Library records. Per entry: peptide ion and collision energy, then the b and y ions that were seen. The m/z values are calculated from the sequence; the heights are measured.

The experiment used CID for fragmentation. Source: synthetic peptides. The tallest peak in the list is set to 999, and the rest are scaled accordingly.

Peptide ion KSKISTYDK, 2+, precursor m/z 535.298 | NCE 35
216.1343 3 b2
229.1603 7 b4++
262.1397 4 y2
323.2001 1 b6++
344.2292 115 b3
363.6871 53 y6++
404.7318 15 b7++
427.7346 11 y7++
457.3133 7 b4
462.2453 25 b8++
471.2505 17 y8++
526.2507 999 y4
544.3453 2 b5
613.2828 3 y5
726.3668 776 y6
808.4564 18 b7
854.4618 5 y7
923.4833 209 b8
941.4938 42 y8

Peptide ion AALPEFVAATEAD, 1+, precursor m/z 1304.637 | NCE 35
435.1722 3 y4
482.2609 9 b5
506.2093 2 y5
577.2464 19 y6
629.3293 37 b6
676.3148 36 y7
728.3978 320 b7
799.4349 352 b8
823.3832 48 y8
870.4720 528 b9
952.4258 11 y9
971.5197 339 b10
1049.4786 448 y10
1100.5623 695 b11
1162.5626 174 y11
1171.5994 999 b12
1233.5997 3 y12

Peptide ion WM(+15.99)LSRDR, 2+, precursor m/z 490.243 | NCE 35
175.1190 713 y1
267.1432 10 y4++
290.1459 52 y2
323.6852 151 y5++
334.1220 87 b2
397.2029 47 y6++
403.1867 46 b6++
446.2470 94 y3
447.2061 115 b3
533.2791 73 y4
534.2381 58 b4
646.3631 104 y5
690.3392 66 b5
805.3661 999 b6

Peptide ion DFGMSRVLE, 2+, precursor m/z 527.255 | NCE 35
148.0604 14 y1
261.1445 241 y2
263.1026 254 b2
302.1767 6 y5++
320.1241 258 b3
347.6525 6 b6++
360.2129 48 y3
367.6969 7 y6++
396.2076 71 y7++
397.1867 85 b7++
451.1646 197 b4
453.7287 806 b8++
469.7419 77 y8++
516.3140 83 y4
538.1966 41 b5
603.3461 711 y5
694.2977 118 b6
734.3865 126 y6
791.4080 999 y7
793.3661 563 b7
906.4502 809 b8
938.4764 1 y8

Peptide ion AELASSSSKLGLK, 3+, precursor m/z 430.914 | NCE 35
147.1128 6 y1
159.1128 5 y3++
201.0870 244 b2
215.6548 1 y4++
260.1969 2 y2
314.1711 51 b3
317.2183 4 y3
323.2183 3 y6++
366.7343 4 y7++
385.2082 15 b4
410.2504 14 y8++
453.7664 57 y9++
472.2402 3 b5
487.7613 3 b10++
489.2849 327 y10++
516.2720 3 b11++
545.8270 999 y11++
559.2722 5 b6
572.8140 3 b12++
610.3483 71 y12++
646.3043 6 b7
732.4614 3 y7
733.3363 2 b8
819.4935 1 y8
906.5255 1 y9
1031.5367 1 b11